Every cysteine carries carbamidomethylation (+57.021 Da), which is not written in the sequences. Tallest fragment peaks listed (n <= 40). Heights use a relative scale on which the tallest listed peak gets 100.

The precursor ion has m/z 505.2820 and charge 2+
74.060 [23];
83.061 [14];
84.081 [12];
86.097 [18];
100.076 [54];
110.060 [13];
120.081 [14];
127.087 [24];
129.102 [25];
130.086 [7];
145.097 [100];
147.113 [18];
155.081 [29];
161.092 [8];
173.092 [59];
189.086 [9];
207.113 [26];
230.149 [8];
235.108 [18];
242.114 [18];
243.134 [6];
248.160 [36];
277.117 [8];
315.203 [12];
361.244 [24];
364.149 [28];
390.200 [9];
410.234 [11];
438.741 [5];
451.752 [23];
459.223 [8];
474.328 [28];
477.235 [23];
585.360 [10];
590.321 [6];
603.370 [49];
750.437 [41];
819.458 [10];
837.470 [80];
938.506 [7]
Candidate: ATSFELLTK (confidence 99%)
Modified residues: none
Formula: C46H76N10O15
Calculated monoisotopic mass: 1008.5492 Da
Mass error: +0.3 ppm
Share of listed intensity explained: 82%
Bond coverage: 7 of 8
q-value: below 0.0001
Protein: Lysine--tRNA ligase (lysS, A0ABN3ZEX4)
Taxon: Bacillus atrophaeus
Precursor neutral mass: 1008.549 Da
Order not fixed by the main ion series: A1-T2
Annotated peaks: immonium T at 74.060; immonium K-NH3 at 84.081; immonium L/I at 86.097; immonium F at 120.081; y_1-H2O+ at 129.102; y_1-NH3+ at 130.086; a_2+ at 145.097; y_1+ at 147.113; b_2-H2O+ at 155.081; internal TS-CO at 161.092; b_2+ at 173.092; internal TS at 189.086; internal SF-CO at 207.113; y_2-H2O+ at 230.149; internal SF at 235.108; b_3-H2O+ at 242.114; internal EL at 243.134; y_2+ at 248.160; internal FE at 277.117; y_3+ at 361.244; internal SFE at 364.149; internal FEL at 390.200; y_7-H2O++ at 410.234; y_4+ at 474.328; internal SFEL at 477.235; y_5-H2O+ at 585.360; y_5+ at 603.370; y_6+ at 750.437; y_7-H2O+ at 819.458; y_7+ at 837.470

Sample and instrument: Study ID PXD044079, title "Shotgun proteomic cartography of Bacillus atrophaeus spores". In terms of species, the sample is from Bacillus atrophaeus ATCC 9372. Conditions of this sample: strain: ATCC 9372; material: spores; extract: SDS-PAGE single band, trypsin digest. The protease used was trypsin. Instrument of acquisition: Q Exactive HF.